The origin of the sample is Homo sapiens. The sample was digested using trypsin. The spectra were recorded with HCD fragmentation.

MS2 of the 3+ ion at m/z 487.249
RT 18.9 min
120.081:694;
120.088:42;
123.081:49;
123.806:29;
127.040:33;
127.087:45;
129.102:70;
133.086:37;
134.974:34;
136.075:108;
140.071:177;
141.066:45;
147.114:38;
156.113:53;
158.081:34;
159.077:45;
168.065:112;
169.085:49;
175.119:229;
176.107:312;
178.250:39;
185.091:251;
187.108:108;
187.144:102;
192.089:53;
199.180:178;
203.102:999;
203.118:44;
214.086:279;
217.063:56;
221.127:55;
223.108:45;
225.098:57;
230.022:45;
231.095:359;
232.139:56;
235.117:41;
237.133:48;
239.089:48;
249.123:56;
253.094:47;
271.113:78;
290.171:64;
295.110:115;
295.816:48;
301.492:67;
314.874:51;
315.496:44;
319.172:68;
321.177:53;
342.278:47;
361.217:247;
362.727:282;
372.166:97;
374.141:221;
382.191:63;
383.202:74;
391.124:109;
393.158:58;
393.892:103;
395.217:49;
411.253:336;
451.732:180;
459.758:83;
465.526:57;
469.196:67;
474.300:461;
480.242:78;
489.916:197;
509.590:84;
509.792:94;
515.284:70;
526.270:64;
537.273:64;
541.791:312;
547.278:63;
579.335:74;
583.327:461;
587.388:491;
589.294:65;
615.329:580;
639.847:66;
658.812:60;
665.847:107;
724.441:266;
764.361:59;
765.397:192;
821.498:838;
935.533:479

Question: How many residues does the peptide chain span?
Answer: 12 residues long.

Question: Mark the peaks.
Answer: [(175.119, "y1"), (361.217, "y3"), (474.300, "y4"), (587.388, "y5"), (724.441, "y6"), (362.727, "y6^2"), (821.498, "y7"), (411.253, "y7^2"), (935.533, "y8"), (541.791, "y9^2"), (615.329, "y10^2"), (231.095, "b2"), (459.758, "y8-NH3^2"), (509.792, "y9-CH4SO^2"), (583.327, "y10-CH4SO^2"), (203.102, "a2"), (187.108, "SV internal"), (235.117, "PH internal"), (295.110, "FM[+15.9949] internal"), (120.081, "immonium F")]

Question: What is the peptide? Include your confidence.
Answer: TEFM[+15.9949]NPHLISVR [firm]

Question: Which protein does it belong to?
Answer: Intraflagellar transport protein 172 homolog (IFT172, Q9UG01), residues 433 to 444.

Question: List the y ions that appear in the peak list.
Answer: y1, y3, y4, y5, y6, y7, y8, y9 and y10.